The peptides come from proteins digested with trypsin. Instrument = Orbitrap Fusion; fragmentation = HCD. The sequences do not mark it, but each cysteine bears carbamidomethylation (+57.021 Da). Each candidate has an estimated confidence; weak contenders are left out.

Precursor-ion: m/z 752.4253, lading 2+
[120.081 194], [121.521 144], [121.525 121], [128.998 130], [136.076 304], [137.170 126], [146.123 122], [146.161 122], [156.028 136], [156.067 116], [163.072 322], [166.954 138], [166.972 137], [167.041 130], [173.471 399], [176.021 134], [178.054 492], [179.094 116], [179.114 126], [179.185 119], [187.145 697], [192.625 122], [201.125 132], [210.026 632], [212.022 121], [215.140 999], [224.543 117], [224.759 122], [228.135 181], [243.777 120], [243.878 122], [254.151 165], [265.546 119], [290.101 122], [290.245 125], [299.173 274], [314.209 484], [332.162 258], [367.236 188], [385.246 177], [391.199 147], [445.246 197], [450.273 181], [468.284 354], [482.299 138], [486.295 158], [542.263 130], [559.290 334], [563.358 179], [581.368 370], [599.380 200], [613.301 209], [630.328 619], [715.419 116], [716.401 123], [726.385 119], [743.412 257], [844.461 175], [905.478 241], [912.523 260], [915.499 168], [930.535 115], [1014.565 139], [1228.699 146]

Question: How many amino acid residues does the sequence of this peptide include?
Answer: A total of 15 residues.

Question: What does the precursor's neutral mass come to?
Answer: Evaluating 2 × (m/z − 1.00728) gives 1502.836 Da.

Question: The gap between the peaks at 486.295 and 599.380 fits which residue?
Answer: Observed difference: 113.085. Matching residue: leucine or isoleucine (L/I). Residue mass: 113.084.

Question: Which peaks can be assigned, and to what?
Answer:
m/z 163.07: y2 +SG
m/z 905.48: y9
m/z 215.14: b2 +TL
m/z 314.21: b3 +V
m/z 385.25: b4 +A
m/z 486.30: b5 +T
m/z 599.38: b6 +L
m/z 930.54: b9 +PAY
m/z 1228.70: b12 +LNA
m/z 367.24: b4-H2O
m/z 468.28: b5-H2O
m/z 581.37: b6-H2O
m/z 912.52: b9-H2O
m/z 187.15: a2
m/z 299.17: internal LNA
m/z 332.16: internal PAY
m/z 391.20: internal YLN
m/z 445.25: internal LPAY
m/z 559.29: internal PAYLN
m/z 630.33: internal PAYLNA
m/z 136.08: immonium Y

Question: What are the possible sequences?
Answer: {"TLVATLPAYLNALSG": "99%"}

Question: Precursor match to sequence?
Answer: Taking 752.4245 as the calculated m/z, the error equals +1.1 ppm.

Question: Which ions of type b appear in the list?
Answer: b2, b3, b4, b5, b6, b9 and b12.